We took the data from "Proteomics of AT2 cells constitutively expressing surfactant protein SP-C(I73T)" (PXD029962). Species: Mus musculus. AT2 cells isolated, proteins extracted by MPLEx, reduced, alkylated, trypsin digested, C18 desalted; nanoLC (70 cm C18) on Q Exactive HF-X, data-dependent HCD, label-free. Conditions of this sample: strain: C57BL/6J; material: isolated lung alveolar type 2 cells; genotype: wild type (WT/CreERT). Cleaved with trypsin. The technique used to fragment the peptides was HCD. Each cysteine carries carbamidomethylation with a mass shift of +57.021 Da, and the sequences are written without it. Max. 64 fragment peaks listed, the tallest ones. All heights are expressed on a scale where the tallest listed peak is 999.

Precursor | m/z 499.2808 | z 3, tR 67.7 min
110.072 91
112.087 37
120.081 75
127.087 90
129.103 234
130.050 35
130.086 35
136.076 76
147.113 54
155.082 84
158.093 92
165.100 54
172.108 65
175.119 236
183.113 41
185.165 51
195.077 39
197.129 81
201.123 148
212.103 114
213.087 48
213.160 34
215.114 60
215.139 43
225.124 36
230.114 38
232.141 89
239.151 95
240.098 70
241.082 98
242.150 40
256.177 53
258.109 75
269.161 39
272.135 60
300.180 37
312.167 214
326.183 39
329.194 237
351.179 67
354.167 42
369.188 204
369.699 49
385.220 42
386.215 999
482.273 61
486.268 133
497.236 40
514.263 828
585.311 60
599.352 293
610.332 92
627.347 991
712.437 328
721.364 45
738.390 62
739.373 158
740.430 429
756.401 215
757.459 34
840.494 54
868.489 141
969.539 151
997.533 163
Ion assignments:
- 175.119: y1 +R
- 232.141: y2 +G
- 329.194: y3 +P
- 165.100: y3 2+
- 386.215: y4 +G
- 756.401: y7 +QEL
- 256.177: b2 +VR
- 385.220: b3 +E
- 514.263: b4 +E
- 627.347: b5 +L
- 740.430: b6 +I
- 868.489: b7 +Q
- 997.533: b8 +E
- 158.093: y1-NH3
- 215.114: y2-NH3
- 312.167: y3-NH3
- 369.188: y4-NH3
- 482.273: y5-NH3
- 610.332: y6-H2O
- 738.390: y7-H2O
- 739.373: y7-NH3
- 369.699: y7-H2O 2+
- 239.151: b2-NH3
- 120.081: b2-NH3 2+
- 497.236: b4-NH3
- 486.268: a4
- 599.352: a5
- 712.437: a6
- 840.494: a7
- 969.539: a8
- 127.087: int GP-CO
- 155.082: int GP
- 212.103: int GPG
- 230.114: int QE-CO
- 240.098: int QE-H2O
- 242.150: int IQ
- 258.109: int QE
- 112.087: imm(R-NH3)
ID: VREELIQELGPGR
Probability correct: 0.99
Mods: none
Formula: C64H110N20O21
Mass error: +3.4 ppm
Share of listed intensity explained: 81%
Bonds covered: 11 of 12
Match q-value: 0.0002
Protein: Cytochrome P450 2S1 (Cyp2s1, Q9DBX6)
Taxon: Mus musculus